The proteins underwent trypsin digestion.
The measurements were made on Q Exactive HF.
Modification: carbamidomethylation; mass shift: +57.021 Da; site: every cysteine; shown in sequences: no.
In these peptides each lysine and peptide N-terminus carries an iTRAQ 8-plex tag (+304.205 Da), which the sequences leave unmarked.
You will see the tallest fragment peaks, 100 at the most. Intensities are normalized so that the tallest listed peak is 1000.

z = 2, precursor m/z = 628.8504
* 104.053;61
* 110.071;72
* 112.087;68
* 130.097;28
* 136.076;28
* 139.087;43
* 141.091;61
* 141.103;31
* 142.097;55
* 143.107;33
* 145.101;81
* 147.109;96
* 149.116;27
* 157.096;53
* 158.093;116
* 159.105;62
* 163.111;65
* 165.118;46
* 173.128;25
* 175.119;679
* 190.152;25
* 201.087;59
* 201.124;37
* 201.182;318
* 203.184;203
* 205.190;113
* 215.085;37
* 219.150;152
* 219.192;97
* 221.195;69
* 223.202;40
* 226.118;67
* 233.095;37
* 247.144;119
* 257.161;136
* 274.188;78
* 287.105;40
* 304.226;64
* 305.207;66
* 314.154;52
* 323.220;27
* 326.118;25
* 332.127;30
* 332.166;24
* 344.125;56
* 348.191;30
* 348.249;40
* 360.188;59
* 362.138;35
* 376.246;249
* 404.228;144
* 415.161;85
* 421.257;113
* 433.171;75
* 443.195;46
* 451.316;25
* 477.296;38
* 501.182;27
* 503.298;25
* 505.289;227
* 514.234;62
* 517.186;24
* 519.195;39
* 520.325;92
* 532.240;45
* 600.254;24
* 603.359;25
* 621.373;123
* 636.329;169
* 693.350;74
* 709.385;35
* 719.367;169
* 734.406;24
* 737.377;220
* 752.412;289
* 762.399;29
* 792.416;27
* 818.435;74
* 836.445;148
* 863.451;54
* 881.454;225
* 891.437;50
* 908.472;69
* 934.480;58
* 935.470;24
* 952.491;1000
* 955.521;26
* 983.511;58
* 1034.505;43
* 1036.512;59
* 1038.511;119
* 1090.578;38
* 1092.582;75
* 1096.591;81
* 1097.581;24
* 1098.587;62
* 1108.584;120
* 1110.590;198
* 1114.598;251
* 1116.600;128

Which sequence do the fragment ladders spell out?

The uncharged mass of the precursor at m/z 628.8504 (2+) is 1255.686 Da.

We read the y series from the C-terminus, starting from water plus a proton (19.018):
y1 175.119: +156.101 = R
y2 274.188: +99.069 = V
y3 421.257: +147.069 = F
y4 520.325: +99.068 = V
y5 621.373: +101.048 = T
y6 752.412: +131.039 = M
y7 881.454: +129.042 = E
Subtract the last y ion from the whole peptide (MH+): 375.24 = A with the terminal +304.21

b ladder, read from the N-terminal end, beginning with a proton (1.007):
b1 376.246: +375.239 = A with the terminal +304.21
b2 505.289: +129.043 = E
b3 636.329: +131.040 = M
b4 737.377: +101.048 = T
b5 836.445: +99.068 = V
b6 983.511: +147.066 = F
Mass difference, last b ion to MH+ minus H2O: 255.17 = possibly R + V (order not shown)

Matched to AEMTVFVR, 1255.690 Da calc.

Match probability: 0.99
Fragment matches:
ion	m/z
Imm-M	104.053
Imm-R-NH3	112.087
y1-NH3	158.093
y1	175.119
y2-NH3	257.161
y2	274.188
MTV-H2O internal	314.154
MTV internal	332.166
EMT-H2O internal	344.125
TVF internal	348.191
a1	348.249
EMT internal	362.138
b1	376.246
y3-NH3	404.228
y3	421.257
a2	477.296
y4-NH3	503.298
b2	505.289
y4	520.325
y5-H2O	603.359
y5	621.373
b3	636.329
a4	709.385
b4-H2O	719.367
y6-H2O	734.406
b4	737.377
y6	752.412
b5-H2O	818.435
b5	836.445
y7-H2O	863.451
y7	881.454
a6	955.521
b6	983.511